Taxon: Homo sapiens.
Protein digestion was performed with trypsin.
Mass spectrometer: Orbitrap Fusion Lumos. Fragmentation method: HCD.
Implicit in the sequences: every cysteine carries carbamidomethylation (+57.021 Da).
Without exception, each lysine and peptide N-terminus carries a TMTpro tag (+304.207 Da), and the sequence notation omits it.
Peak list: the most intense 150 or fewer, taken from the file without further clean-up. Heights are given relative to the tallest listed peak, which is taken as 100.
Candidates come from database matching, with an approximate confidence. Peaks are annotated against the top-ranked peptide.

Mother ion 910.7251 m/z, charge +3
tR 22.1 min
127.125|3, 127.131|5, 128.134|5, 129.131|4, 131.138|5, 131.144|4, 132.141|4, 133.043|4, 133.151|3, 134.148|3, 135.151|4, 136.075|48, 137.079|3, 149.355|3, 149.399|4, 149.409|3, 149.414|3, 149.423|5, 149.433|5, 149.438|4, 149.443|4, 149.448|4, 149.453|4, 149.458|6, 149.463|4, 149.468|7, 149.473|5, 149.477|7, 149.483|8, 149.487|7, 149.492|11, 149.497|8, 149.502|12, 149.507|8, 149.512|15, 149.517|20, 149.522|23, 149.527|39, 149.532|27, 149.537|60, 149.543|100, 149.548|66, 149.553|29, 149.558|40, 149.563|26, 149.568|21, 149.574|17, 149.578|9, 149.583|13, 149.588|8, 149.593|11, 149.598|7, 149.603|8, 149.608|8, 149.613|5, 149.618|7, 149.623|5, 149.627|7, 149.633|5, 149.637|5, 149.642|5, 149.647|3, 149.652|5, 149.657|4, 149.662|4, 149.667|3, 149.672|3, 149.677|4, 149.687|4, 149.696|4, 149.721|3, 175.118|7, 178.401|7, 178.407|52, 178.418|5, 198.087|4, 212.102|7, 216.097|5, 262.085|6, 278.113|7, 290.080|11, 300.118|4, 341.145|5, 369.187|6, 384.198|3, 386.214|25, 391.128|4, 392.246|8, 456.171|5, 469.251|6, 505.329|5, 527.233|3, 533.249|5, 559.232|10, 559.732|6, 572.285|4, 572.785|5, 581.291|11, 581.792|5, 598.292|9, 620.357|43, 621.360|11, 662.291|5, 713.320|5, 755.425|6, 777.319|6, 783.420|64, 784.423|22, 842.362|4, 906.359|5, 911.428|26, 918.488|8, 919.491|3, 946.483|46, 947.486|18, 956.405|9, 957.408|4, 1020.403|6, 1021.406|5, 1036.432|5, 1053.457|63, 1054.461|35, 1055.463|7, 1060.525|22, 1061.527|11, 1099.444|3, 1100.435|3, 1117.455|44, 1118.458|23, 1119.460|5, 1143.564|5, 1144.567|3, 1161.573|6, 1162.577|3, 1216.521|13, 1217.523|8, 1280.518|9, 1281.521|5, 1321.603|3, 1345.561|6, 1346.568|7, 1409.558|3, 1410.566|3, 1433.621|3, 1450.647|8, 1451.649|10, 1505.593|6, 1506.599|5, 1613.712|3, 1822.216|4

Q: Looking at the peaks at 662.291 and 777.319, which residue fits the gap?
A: A gap of 115.028 fits aspartate (D), residue mass 115.027.

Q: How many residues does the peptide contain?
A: 19 amino acid residues.

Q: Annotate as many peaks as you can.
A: 175.118 y1+ +R; 386.214 y3+ +PN; 533.249 y4+ +M(ox); 662.291 y5+ +E; 777.319 y6+ +D; 906.359 y7+ +E; 1020.403 y8+ +N; 1117.455 y9+ +P; 559.232 y9++; 1280.518 y10+ +Y; 1409.558 y11+ +E; 392.246 b1+ +S; 505.329 b2+ +L; 620.357 b3+ +D; 783.420 b4+ +Y; 946.483 b5+ +Y; 1060.525 b6+ +N; 1161.573 b7+ +T; 1321.603 b8+ +C; 1450.647 b9+ +E; 1613.712 b10+ +Y; 369.187 y3-NH3+; 469.251 y4-CH4SO+; 598.292 y5-CH4SO+; 713.320 y6-CH4SO+; 842.362 y7-CH4SO+; 956.405 y8-CH4SO+; 1053.457 y9-CH4SO+; 1099.444 y9-H2O+; 527.233 y9-CH4SO++; 1216.521 y10-CH4SO+; 1345.561 y11-CH4SO+; 1505.593 y12-CH4SO+; 1143.564 b7-H2O+; 1433.621 b9-NH3+; 755.425 a4+; 918.488 a5+; 341.145 internal PNE; 391.128 internal TCE; 456.171 internal PNED; 133.043 imm C(cam); 136.075 imm Y; 127.125 reporter ion; 127.131 reporter ion; 128.134 reporter ion; 129.131 reporter ion; 131.138 reporter ion; 131.144 reporter ion; 132.141 reporter ion; 133.151 reporter ion; 134.148 reporter ion; 135.151 reporter ion; 137.079 imm Y 13C; 559.732 y9++ 13C; 621.360 b3+ 13C; 784.423 b4+ 13C; 919.491 a5+ 13C; 947.486 b5+ 13C; 957.408 y8-CH4SO+ 13C; 1021.406 y8+ 13C; 1054.461 y9-CH4SO+ 13C; 1055.463 y9-CH4SO+ 13C2; 1061.527 b6+ 13C; 1118.458 y9+ 13C; 1119.460 y9+ 13C2; 1144.567 b7-H2O+ 13C; 1162.577 b7+ 13C; 1217.523 y10-CH4SO+ 13C; 1281.521 y10+ 13C; 1346.568 y11-CH4SO+ 13C; 1410.566 y11+ 13C; 1451.649 b9+ 13C; 1506.599 y12-CH4SO+ 13C

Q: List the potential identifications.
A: SLDYYNTCEYPNEDEM(ox)PNR
How sure: 0.99